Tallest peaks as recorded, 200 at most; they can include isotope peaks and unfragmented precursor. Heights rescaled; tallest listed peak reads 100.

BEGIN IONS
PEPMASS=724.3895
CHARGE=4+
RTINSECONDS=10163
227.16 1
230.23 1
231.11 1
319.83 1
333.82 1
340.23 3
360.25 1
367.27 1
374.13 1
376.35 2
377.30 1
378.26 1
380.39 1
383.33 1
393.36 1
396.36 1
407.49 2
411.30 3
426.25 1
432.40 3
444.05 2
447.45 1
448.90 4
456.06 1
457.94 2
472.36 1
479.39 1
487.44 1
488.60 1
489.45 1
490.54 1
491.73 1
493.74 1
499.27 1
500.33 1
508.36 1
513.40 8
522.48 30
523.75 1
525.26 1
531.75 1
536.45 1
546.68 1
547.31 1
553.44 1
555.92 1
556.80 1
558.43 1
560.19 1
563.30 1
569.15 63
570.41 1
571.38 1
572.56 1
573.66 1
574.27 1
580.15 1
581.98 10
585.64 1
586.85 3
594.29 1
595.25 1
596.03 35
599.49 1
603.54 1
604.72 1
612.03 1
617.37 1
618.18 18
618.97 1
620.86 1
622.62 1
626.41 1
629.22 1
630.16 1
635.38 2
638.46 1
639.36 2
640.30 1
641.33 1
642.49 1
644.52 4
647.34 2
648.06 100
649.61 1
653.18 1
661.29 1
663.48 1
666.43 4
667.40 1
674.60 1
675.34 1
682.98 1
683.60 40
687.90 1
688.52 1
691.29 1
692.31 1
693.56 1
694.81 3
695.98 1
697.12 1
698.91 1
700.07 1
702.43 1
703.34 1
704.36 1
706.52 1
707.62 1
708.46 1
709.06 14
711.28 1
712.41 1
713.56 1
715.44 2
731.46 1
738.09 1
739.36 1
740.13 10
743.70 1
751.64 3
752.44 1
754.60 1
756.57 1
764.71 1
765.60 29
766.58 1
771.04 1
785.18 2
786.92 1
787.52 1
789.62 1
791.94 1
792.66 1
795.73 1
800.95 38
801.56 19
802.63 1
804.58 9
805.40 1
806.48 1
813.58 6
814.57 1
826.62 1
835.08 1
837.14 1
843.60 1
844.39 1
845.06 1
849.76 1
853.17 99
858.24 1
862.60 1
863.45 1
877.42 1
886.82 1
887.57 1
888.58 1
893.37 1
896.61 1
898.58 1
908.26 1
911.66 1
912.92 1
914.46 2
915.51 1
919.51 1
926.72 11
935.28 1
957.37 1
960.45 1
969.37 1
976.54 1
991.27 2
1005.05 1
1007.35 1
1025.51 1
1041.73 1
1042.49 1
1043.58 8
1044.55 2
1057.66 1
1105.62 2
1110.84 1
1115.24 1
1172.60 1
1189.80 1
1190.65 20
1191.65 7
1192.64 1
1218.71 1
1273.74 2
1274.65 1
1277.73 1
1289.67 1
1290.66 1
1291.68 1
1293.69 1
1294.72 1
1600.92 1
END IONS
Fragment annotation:
648.06,y9^2
683.60,y10^2 +A
740.13,y11^2 +L
804.58,y12^2 +E
853.17,y13^2 +P
569.15,y13^3
926.72,y14^2 +F
618.18,y14^3
991.27,y15^2 +E
694.81,y16^3 +T
666.43,b3 +[TMT6plex]-HWL
813.58,b4 +F
914.46,b5 +T
457.94,b5^2
1043.58,b6 +E
522.48,b6^2
1190.65,b7 +F
596.03,b7^2
644.52,b8^2 +P
709.06,b9^2 +E
765.60,b10^2 +L
800.95,b11^2 +A
513.40,b6-H2O^2
667.40,b3 13C
814.57,b4 13C
915.51,b5 13C
1044.55,b6 13C
1191.65,b7 13C
Plausible peptides:
1. [TMT6plex]-HWLFTEFPELAPSQNQNHLK[TMT6plex] - 0.99
Calculated monoisotopic mass: 2893.5281 Da | Share of listed intensity explained: 77% | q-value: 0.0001 | Precursor neutral mass: 2893.529 Da | Residues the ladder does not order: H1-L3, P12-K20

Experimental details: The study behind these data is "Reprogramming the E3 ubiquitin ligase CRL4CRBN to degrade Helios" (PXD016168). The sample was taken from Homo sapiens. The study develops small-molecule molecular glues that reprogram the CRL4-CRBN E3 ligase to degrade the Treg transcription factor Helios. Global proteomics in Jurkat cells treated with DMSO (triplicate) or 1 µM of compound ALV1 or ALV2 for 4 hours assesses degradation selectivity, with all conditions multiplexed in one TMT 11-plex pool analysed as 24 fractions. Conditions of this sample: run type: fraction series; strain: Jurkat; material: cells; health: T-cell acute lymphoblastic leukemia cell line; time: 4 hours; tmt channels: vehicle (DMSO) x3, ALV1 1 µM, ALV2 1 µM; fraction: 10. Protease for the digest: trypsin. MS instrument: Orbitrap Fusion Lumos | fragmentation: CID. Fragment m/z values are accurate only to about 0.5.